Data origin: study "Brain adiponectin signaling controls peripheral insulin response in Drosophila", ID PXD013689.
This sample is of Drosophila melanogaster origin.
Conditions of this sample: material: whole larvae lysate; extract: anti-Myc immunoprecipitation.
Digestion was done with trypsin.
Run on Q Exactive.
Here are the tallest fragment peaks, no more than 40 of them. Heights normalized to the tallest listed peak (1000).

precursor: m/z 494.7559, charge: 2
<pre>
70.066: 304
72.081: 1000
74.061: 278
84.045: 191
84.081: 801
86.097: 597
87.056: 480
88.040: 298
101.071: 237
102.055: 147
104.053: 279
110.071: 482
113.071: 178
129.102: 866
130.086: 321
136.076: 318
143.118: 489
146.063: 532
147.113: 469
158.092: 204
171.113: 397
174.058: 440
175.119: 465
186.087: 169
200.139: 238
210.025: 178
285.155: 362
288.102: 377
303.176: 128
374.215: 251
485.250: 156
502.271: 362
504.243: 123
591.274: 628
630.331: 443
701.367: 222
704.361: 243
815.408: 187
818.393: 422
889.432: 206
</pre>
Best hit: VANLSEEAR [99%]
PTMs: none | Calculated monoisotopic mass: 987.4985 Da | Mass error: -1.3 ppm | Share of listed intensity explained: 41% | Protein: Protein cueball (cue, Q95RU0) | Measured neutral mass: 987.497 Da | Residues the ladder does not order: E6-A8
Peaks accounted for: 72.081 -> imm V | 84.045 -> imm E-H2O | 86.097 -> imm L/I | 87.056 -> imm N | 102.055 -> imm E | 143.118 -> a2 | 158.092 -> y1-NH3 | 171.113 -> b2 | 175.119 -> y1 | 285.155 -> b3 | 504.243 -> y4 | 591.274 -> y5 | 704.361 -> y6 | 818.393 -> y7 | 889.432 -> y8